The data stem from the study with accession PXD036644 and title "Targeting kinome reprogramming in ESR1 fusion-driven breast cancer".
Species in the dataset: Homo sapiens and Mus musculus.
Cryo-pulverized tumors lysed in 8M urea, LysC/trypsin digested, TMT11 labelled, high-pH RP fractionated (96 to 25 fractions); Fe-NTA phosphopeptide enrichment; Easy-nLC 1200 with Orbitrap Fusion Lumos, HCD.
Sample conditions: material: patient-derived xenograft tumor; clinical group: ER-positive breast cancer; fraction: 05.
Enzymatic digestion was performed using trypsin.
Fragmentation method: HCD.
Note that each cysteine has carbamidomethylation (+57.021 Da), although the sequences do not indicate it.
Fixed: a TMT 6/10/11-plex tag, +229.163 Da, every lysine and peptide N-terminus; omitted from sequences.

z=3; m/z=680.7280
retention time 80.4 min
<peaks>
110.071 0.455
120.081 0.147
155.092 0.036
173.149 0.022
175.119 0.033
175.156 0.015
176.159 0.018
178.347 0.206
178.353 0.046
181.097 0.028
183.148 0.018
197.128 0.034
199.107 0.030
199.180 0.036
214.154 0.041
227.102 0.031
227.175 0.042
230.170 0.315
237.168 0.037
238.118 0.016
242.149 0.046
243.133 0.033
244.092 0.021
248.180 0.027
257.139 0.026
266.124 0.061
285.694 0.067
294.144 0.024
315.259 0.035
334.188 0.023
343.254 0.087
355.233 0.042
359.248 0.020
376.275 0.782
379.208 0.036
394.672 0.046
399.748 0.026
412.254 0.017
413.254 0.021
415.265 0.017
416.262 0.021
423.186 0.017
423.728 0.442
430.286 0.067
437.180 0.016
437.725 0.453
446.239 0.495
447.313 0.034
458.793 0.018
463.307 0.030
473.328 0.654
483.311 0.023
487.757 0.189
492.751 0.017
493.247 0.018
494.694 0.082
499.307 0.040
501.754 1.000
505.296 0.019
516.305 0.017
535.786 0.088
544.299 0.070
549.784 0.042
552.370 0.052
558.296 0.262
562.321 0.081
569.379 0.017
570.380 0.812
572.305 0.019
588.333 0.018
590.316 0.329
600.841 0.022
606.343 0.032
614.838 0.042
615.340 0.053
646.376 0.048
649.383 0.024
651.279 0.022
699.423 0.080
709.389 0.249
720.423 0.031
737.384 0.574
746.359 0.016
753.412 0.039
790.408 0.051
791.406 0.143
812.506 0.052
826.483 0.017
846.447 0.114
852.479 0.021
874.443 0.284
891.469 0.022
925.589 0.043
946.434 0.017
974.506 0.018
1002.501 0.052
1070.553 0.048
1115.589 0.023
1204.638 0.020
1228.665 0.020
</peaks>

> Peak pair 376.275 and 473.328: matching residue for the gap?
Between the peaks lies a gap of 97.053, matching proline (P), for which the residue mass is 97.053.

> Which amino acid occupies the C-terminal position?
K, that is, lysine.

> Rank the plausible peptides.
* LSCFHQLLLEPPK | 99%

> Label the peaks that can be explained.
immonium H at 110.071, immonium F at 120.081, int EP-CO at 199.107, int LL-CO at 199.180, int QL-CO at 214.154, int EP at 227.102, int LL at 227.175, whole tag at 230.170, y2^2 at 237.168, int QL at 242.149, int LE at 243.133, int HQ at 266.124, y3^2 at 285.694, a1 at 315.259, b1 at 343.254, int QLL at 355.233, y1-NH3 at 359.248, y1 at 376.275, int HQL at 379.208, b2 at 430.286, b5^2 at 437.725, y2 at 473.328, b6-H2O^2 at 492.751, b6^2 at 501.754, b7-NH3^2 at 549.784, y3-H2O at 552.370, b7^2 at 558.296, a3 at 562.321, y3 at 570.380, b3-H2O at 572.305, b3 at 590.316, b8^2 at 614.838, b8^2+i at 615.340, y4 at 699.423, a4 at 709.389, b4 at 737.384, y5 at 812.506, a5 at 846.447, b5 at 874.443, y6 at 925.589, a6 at 974.506, b6 at 1002.501, b7 at 1115.589, b8 at 1228.665